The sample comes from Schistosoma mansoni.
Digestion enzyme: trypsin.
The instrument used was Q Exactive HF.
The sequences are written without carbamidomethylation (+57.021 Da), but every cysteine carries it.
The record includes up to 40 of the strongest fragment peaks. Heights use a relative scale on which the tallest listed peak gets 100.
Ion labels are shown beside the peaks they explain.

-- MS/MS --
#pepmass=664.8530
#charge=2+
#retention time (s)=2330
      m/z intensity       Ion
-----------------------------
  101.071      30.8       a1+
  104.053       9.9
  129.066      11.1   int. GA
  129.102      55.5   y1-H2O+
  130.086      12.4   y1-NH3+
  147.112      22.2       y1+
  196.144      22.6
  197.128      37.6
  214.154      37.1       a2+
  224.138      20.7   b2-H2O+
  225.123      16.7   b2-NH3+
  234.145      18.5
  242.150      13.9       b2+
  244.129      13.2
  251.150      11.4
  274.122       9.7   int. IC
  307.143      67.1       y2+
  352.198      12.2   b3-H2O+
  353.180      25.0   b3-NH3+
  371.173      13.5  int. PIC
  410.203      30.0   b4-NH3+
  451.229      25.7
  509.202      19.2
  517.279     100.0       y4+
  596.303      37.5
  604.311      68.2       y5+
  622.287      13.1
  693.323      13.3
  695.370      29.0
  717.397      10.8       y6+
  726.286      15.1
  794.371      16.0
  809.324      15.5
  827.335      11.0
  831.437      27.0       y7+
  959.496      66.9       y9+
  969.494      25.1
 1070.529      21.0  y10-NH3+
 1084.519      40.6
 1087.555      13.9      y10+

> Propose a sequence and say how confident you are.
QLQGANISPICK, probability 0.99
Apparently also in the isolation window: HLDACETMGNATAICSDK, charge 3, m/z 665.29; its peaks: b2+ 251.150, y4+ 509.202, y5+ 622.287, y6+ 693.323, b6+ 726.286, y7+ 794.371, b7+ 827.335